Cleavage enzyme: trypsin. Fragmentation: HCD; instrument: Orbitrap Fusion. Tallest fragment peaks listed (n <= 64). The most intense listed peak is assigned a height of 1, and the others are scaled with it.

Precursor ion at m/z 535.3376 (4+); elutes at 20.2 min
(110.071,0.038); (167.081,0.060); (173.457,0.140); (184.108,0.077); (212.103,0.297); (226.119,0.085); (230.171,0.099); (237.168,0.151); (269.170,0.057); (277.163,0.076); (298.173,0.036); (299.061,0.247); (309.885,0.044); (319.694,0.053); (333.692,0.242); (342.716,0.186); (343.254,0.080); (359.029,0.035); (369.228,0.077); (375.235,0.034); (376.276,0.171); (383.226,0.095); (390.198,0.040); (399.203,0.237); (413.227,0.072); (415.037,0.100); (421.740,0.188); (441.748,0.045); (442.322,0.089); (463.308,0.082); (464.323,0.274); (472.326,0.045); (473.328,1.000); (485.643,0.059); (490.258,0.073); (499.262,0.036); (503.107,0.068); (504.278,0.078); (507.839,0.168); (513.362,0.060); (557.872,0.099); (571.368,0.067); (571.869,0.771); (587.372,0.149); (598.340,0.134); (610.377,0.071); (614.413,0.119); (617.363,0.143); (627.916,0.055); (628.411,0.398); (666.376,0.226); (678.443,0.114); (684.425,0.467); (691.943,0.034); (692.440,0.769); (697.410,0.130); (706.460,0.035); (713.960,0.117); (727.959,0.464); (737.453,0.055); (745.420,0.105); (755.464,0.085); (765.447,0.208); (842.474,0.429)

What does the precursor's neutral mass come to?
The m/z less the proton mass (1.00728), all multiplied by 4, is 2137.321 Da.

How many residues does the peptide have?
14 residues in total.

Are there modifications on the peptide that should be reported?
Yes, modified as follows: a TMT 6/10/11-plex tag on the N-terminus, a TMT 6/10/11-plex tag on K5 and a TMT 6/10/11-plex tag on K14.

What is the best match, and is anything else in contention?
(+229.16)-LVAGK(+229.16)SQIQAPNPK(+229.16) (secure, 99%)

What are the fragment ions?
473.328 is y2, 571.869 is b7(2+), 692.440 is b9(2+), 684.425 is y4, 727.959 is b10(2+), 628.411 is b8(2+), 212.103 is internal PN, 464.323 is b5(2+), 342.716 is y4(2+), 376.276 is y1, 507.839 is b6(2+), 237.168 is y2(2+), 587.372 is y3, 230.171 is tag ion, 442.322 is b2, 755.464 is y5, 343.254 is b1, 184.108 is internal PN-28, 513.362 is b3

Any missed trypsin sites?
1 found, after K5.

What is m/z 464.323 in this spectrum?
The ion observed at m/z 464.323 is b5(2+). It represents the first 5 residues (LVAGK), charge 2+.

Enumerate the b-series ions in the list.
b1, b2, b3, b5, b6, b7, b8, b9 and b10.

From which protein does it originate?
Semenogelin-1 (SEMG1, P04279), residues 381 to 394.